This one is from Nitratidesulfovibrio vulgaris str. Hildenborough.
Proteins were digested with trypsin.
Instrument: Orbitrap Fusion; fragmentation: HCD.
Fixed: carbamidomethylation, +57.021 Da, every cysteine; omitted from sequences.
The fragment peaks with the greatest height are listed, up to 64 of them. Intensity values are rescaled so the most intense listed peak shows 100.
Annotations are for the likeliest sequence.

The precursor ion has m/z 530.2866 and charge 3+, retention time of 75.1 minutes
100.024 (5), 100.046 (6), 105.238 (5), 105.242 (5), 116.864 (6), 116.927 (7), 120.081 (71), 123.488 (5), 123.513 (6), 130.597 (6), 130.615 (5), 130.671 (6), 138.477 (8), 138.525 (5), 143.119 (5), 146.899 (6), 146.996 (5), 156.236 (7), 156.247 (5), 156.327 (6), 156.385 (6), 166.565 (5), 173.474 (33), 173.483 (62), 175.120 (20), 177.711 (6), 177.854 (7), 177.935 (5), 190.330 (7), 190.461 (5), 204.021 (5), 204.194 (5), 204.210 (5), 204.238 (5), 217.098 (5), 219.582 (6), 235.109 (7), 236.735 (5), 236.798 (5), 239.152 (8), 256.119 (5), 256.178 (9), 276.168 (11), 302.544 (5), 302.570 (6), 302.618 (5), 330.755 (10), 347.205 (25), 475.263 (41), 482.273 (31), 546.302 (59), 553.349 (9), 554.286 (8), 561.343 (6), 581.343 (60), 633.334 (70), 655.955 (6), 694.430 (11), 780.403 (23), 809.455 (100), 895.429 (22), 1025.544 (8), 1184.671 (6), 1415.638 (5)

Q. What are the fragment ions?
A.
175.120 y_1 +R
276.168 y_2 +T
347.205 y_3 +A
475.263 y_4 +Q
546.302 y_5 +A
633.334 y_6 +S
780.403 y_7 +F
895.429 y_8 +D
256.178 b_2 +VR
482.273 b_4 +PE
581.343 b_5 +V
694.430 b_6 +L
809.455 b_7 +D
239.152 b_2-NH3
1025.544 b_9-H2O
553.349 a_5
217.098 int(FS-H2O)
235.109 int(FS)
554.286 int(PEVLD)
120.081 imm. F

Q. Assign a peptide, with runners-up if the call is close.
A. {"VRPEVLDFSAQATR": 0.99}

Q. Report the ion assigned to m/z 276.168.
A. The annotation at m/z 276.168 is y_2, which stands for the last 2 residues (TR), charge 1+.

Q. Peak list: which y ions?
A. y1, y2, y3, y4, y5, y6, y7 and y8.

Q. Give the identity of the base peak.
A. The ion b_7 accounts for m/z 809.455: the first 7 residues (VRPEVLD), charge 1+.

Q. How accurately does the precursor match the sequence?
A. The theoretical m/z is 530.2862, which gives an error of +0.7 ppm.